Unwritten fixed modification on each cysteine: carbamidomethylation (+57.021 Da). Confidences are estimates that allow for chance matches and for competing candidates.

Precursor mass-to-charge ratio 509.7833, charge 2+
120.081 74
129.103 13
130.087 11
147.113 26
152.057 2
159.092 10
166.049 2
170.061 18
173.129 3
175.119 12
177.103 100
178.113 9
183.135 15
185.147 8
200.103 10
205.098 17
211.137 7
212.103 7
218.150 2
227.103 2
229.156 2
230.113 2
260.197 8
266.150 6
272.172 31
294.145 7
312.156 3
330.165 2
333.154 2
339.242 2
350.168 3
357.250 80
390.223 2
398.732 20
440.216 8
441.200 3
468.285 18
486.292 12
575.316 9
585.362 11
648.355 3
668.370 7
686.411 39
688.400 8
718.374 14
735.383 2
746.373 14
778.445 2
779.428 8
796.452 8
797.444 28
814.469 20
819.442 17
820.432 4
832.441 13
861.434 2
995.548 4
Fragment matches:
- y1, 147.11
- y2, 260.20
- y3, 357.25
- y4, 486.29
- y5, 585.36
- y6, 686.41
- y7, 814.47
- b2, 205.10
- b3, 333.15
- y1-H2O, 129.10
- y1-NH3, 130.09
- y3-H2O, 339.24
- y4-H2O, 468.29
- y7-H2O, 796.45
- y7-NH3, 797.44
- y7-H2O²⁺, 398.73
- a2, 177.10
- internal-QT-H2O, 212.10
- internal-EP, 227.10
- internal-QT, 230.11
- internal-TVE-H2O, 312.16
- internal-TVE, 330.17
- immonium F, 120.08
Peptide matches: {"GFQTVEPLK": "99%"}
Mods: none
Chemical formula: C47H75N11O14
Error: +2.5 ppm
Bond coverage: 7 of 8
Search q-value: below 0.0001
Residues the ladder does not order: G1-F2

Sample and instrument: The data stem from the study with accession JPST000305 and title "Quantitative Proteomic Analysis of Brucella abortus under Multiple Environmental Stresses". The analysed material came from Brucella abortus. Recorded for this sample: strain: 104-M; material: cells. For digestion, trypsin was used. Instrument = Q Exactive.